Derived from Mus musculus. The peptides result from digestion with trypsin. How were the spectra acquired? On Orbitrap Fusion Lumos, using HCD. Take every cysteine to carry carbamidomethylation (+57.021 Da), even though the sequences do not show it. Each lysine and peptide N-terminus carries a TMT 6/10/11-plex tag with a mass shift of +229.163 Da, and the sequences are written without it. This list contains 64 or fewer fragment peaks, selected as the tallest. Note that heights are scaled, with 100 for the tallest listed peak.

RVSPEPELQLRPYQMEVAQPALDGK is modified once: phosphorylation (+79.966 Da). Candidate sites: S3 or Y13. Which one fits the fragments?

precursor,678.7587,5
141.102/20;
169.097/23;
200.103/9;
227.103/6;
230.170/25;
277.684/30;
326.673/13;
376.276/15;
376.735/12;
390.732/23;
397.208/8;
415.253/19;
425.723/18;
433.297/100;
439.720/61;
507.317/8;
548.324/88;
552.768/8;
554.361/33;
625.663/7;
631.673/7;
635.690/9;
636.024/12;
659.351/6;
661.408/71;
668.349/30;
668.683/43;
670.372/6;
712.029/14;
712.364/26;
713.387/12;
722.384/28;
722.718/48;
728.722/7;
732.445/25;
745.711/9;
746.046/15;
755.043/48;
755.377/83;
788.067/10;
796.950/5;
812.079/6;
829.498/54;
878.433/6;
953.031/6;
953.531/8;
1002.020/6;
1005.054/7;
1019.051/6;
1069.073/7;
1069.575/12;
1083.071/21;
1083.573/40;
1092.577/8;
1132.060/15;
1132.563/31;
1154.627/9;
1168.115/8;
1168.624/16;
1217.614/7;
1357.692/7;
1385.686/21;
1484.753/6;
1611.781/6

The modification is located at S3, i.e. RVS(+79.97)PEPELQLRPYQMEVAQPALDGK. Take b3++ at 326.673, b5++ at 439.720 and b7++ at 552.768: this evidence fits S3 and not Y13.

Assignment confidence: secure
Assigned peaks:
376.276 y1
433.297 y2
548.324 y3
661.408 y4
732.445 y5
829.498 y6
415.253 y6++
326.673 b3++
878.433 b5
439.720 b5++
552.768 b7++
1217.614 b8
625.663 b13+++
1002.020 b14++
668.349 b14+++
712.029 b15+++
1132.060 b16++
755.043 b16+++
788.067 b17+++
554.361 b3-H3PO4
277.684 b3-H3PO4++
390.732 b5-H3PO4++
953.031 b14-H3PO4++
1083.071 b16-H3PO4++
141.102 internal PA-CO
169.097 internal PA
200.103 internal AQ
227.103 internal PE
397.208 internal PALD
230.170 tag ion
668.683 b14+++ 13C
712.364 b15+++ 13C
755.377 b16+++ 13C
953.531 b14-H3PO4++ 13C
1083.573 b16-H3PO4++ 13C
1132.563 b16++ 13C